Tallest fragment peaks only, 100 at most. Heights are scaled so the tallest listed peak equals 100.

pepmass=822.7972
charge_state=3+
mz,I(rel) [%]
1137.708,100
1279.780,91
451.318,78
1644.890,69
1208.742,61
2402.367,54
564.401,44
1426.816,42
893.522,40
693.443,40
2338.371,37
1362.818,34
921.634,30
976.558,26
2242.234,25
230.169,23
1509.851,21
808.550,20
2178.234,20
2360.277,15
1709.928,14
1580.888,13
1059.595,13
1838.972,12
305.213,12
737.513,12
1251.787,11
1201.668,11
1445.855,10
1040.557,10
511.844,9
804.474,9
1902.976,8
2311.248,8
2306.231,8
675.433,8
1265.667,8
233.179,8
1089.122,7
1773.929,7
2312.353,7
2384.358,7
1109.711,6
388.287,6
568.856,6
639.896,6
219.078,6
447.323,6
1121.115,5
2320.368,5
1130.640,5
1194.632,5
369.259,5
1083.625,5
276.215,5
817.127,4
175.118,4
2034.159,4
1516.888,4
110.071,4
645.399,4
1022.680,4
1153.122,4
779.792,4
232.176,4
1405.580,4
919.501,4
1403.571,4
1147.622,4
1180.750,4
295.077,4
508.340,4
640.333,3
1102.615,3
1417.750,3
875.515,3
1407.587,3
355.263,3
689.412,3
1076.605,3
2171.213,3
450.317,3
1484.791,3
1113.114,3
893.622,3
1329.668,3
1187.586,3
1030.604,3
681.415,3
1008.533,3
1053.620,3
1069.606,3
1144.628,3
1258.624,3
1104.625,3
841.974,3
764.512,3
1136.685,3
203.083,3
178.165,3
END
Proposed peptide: [+304.2071]-K[+304.2071]AITDAAM[+15.9949]M[+15.9949]AEELK[+304.2071]
How sure: high, 99%
Formula: C88[13C]21H187N19[15N]6O33S2
Calculated mass: 2465.3691 Da
Mass error: +0.3 ppm
Matched intensity: 67%
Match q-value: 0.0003
Precursor neutral mass: 2465.370 Da
Stretches of unproven order: none
Peak labels:
- y1+, 451.318
- y2+, 564.401
- y3+, 693.443
- y5+, 893.522
- y6+, 1040.557
- y7+, 1187.586
- y8+, 1258.624
- y9+, 1329.668
- b1+, 737.513
- b1++, 369.259
- b2+, 808.550
- b3+, 921.634
- b4+, 1022.680
- b4++, 511.844
- b5+, 1137.708
- b6+, 1208.742
- b7+, 1279.780
- b8+, 1426.816
- b10+, 1644.890
- b11+, 1773.929
- b12+, 1902.976
- b13++, 1008.533
- y3-H2O+, 675.433
- y4-H2O+, 804.474
- y5-H2O+, 875.515
- y6-CH4SO+, 976.558
- y8-CH4SO+, 1194.632
- y9-CH4SO+, 1265.667
- b8-CH4SO+, 1362.818
- b9-CH4SO+, 1509.851
- b10-CH4SO+, 1580.888
- b11-CH4SO+, 1709.928
- b12-CH4SO+, 1838.972
- a5+, 1109.711
- a6+, 1180.750
- a7+, 1251.787
- int AM[+15.9949], 219.078
- int M[+15.9949]M[+15.9949], 295.077
- whole tag, 305.213

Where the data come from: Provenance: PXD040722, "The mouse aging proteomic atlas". The sample analysed here came from Mus musculus. Recorded for this sample: strain: C57BL/6J; genotype: wild type; mixed in run: ages 6, 15, 24 and 30 months. The peptides result from digestion with trypsin. Analysis was carried out on Orbitrap Fusion Lumos.